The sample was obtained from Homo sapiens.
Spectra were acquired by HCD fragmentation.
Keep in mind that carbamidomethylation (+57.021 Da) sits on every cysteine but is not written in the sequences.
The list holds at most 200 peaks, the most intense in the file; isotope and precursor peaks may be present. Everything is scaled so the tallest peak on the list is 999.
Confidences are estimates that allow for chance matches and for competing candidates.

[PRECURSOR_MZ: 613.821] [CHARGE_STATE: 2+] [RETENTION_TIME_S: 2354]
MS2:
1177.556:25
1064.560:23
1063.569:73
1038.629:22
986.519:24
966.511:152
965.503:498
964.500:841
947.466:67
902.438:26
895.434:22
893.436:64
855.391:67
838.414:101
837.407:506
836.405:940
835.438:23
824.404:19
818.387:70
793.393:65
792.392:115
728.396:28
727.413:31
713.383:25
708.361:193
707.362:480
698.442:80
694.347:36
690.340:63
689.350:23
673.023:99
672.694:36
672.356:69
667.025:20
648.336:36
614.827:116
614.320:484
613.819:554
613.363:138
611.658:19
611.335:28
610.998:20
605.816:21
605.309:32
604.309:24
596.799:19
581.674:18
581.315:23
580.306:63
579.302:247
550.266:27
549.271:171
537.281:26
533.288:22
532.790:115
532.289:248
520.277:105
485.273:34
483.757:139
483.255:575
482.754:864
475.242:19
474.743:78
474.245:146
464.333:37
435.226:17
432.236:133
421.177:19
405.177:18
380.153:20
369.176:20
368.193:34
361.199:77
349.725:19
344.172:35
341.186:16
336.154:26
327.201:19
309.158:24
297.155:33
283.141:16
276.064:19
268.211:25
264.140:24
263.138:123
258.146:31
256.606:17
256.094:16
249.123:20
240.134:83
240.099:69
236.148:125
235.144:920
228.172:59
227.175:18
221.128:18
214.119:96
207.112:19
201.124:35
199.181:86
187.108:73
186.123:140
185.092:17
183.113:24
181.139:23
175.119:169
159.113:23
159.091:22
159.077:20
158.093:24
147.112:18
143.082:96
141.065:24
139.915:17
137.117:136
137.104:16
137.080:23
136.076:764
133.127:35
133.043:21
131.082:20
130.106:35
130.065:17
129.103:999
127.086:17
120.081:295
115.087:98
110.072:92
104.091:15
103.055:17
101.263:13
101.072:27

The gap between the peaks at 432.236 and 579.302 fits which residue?
Gap 147.066: phenylalanine (F), residue mass 147.068.

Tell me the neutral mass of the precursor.
That works out to 1225.627 Da: (m/z − 1.00728) × 2.

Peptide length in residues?
Length: 9 residues.

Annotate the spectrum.
175.119 y1 +R, 361.199 y2 +W, 432.236 y3 +A, 579.302 y4 +F, 707.362 y5 +Q, 836.405 y6 +E, 964.500 y7 +K, 482.754 y7^2+, 1063.569 y8 +V, 532.289 y8^2+, 263.138 b2 +YV, 520.277 b4 +KE, 648.336 b5 +Q, 158.093 y1-NH3, 344.172 y2-NH3, 690.340 y5-NH3, 818.387 y6-H2O, 947.466 y7-NH3, 474.245 y7-NH3^2+, 235.144 a2, 605.309 prec-NH3^2+, 613.819 prec^2+, 228.172 internal-VK, 240.134 internal-KE-H2O, 258.146 internal-KE, 405.177 internal-EQF, 485.273 internal-VKEQ, 101.072 immonium Q, 120.081 immonium F, 136.076 immonium Y, 159.091 immonium W, 137.080 immonium Y 13C, 236.148 a2 13C, 264.140 b2 13C, 474.743 y7-NH3^2+ 13C, 475.242 y7-NH3^2+ 13C2, 483.255 y7^2+ 13C, 483.757 y7^2+ 13C2, 532.790 y8^2+ 13C, 533.288 y8^2+ 13C2, 580.306 y4 13C, 581.315 y4 13C2, 605.816 prec-NH3^2+ 13C, 614.320 prec^2+ 13C, 614.827 prec^2+ 13C2, 708.361 y5 13C, 837.407 y6 13C, 838.414 y6 13C2, 965.503 y7 13C, 966.511 y7 13C2

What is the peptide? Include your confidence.
YVKEQFAWR, probability 99%

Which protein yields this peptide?
Small ribosomal subunit protein eS10 (RPS10, P46783), residues 57 to 65.

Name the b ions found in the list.
b2, b4 and b5.